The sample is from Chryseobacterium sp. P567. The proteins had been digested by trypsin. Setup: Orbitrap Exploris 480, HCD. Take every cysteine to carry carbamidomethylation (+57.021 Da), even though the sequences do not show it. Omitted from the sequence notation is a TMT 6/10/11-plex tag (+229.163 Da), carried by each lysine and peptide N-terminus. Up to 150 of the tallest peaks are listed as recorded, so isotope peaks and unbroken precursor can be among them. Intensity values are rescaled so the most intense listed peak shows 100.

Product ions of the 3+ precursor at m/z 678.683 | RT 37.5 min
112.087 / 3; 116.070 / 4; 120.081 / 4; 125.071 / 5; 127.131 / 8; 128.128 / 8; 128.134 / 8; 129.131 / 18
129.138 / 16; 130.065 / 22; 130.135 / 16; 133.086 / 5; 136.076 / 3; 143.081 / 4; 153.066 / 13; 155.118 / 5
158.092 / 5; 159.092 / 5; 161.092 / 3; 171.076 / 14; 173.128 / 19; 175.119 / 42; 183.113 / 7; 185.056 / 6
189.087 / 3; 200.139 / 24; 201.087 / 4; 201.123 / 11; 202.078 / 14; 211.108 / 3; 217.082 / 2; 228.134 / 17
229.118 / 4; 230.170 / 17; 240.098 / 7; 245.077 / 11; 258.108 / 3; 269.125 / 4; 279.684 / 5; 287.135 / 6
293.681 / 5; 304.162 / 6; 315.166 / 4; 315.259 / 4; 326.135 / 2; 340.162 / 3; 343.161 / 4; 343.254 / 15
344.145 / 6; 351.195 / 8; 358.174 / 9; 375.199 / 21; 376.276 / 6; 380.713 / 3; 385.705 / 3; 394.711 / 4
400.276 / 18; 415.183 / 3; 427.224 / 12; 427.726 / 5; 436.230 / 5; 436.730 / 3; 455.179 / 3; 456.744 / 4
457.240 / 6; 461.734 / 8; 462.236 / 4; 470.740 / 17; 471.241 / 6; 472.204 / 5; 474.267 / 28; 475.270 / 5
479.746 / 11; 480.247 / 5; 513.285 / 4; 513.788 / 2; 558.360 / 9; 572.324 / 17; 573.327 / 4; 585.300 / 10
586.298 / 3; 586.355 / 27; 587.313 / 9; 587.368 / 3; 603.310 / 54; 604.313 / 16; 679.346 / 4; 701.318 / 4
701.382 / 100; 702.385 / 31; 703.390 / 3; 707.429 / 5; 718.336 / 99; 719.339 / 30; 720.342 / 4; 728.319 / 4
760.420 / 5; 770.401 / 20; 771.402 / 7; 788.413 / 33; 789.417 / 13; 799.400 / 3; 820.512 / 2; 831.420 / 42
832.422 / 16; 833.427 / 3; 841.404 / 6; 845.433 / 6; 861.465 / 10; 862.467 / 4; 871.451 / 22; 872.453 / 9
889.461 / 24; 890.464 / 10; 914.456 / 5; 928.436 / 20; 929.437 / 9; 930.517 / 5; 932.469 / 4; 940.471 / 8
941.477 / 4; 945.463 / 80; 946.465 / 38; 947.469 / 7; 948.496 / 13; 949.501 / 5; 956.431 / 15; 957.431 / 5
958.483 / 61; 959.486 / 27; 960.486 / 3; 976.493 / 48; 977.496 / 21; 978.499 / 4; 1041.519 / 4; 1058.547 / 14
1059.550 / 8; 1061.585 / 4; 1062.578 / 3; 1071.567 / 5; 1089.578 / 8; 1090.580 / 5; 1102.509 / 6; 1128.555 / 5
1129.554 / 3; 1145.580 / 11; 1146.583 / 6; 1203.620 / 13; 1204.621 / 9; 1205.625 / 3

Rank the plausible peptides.
LGWDSTSINIDEVAER - confident

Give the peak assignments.
175.119 y1, 304.162 y2, 375.199 y3, 474.267 y4, 603.310 y5, 718.336 y6, 831.420 y7, 945.463 y8, 1058.547 y9, 1145.580 y10, 343.254 b1, 400.276 b2, 586.355 b3, 701.382 b4, 788.413 b5, 889.461 b6, 976.493 b7, 1089.578 b8, 1203.620 b9, 158.092 y1-NH3, 287.135 y2-NH3, 358.174 y3-NH3, 457.240 y4-NH3, 585.300 y5-H2O, 928.436 y8-NH3, 1041.519 y9-NH3, 1128.555 y10-NH3, 770.401 b5-H2O, 871.451 b6-H2O, 958.483 b7-H2O, 1071.567 b8-H2O, 315.259 a1, 558.360 a3, 760.420 a5, 861.465 a6, 948.496 a7, 1061.585 a8, 161.092 int(ST-CO), 171.076 int(ST-H2O), 173.128 int(SI-CO), 183.113 int(SI-H2O), 189.087 int(ST), 200.139 int(IN-CO), 201.087 int(AE), 201.123 int(SI), 217.082 int(DE-CO), 228.134 int(IN), 229.118 int(ID), 245.077 int(DE), 315.166 int(SIN), 326.135 int(DEV-H2O), 343.161 int(NID), 344.145 int(DEV), 415.183 int(DEVA), 472.204 int(NIDE), 112.087 R-NH3 immonium, 159.092 W immonium, 230.170 intact tag, 127.131 reporter ion, 128.128 reporter ion, 128.134 reporter ion, 129.131 reporter ion, 129.138 reporter ion, 130.135 reporter ion, 475.270 y4 isotope, 586.298 y5-H2O isotope, 604.313 y5 isotope, 702.385 b4 isotope, 703.390 b4 2nd isotope, 719.339 y6 isotope, 720.342 y6 2nd isotope, 771.402 b5-H2O isotope, 789.417 b5 isotope, 832.422 y7 isotope, 833.427 y7 2nd isotope, 862.467 a6 isotope, 872.453 b6-H2O isotope, 890.464 b6 isotope, 929.437 y8-NH3 isotope, 946.465 y8 isotope, 947.469 y8 2nd isotope, 949.501 a7 isotope, 959.486 b7-H2O isotope, 960.486 b7-H2O 2nd isotope, 977.496 b7 isotope, 978.499 b7 2nd isotope, 1059.550 y9 isotope, 1090.580 b8 isotope, 1129.554 y10-NH3 isotope, 1146.583 y10 isotope, 1204.621 b9 isotope, 1205.625 b9 2nd isotope

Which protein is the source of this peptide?
tRNA-dihydrouridine synthase (dusB, A0AAD0Z0H3, Chryseobacterium indologenes), residues 144 to 159 (not unique: other genes encoding it, 2).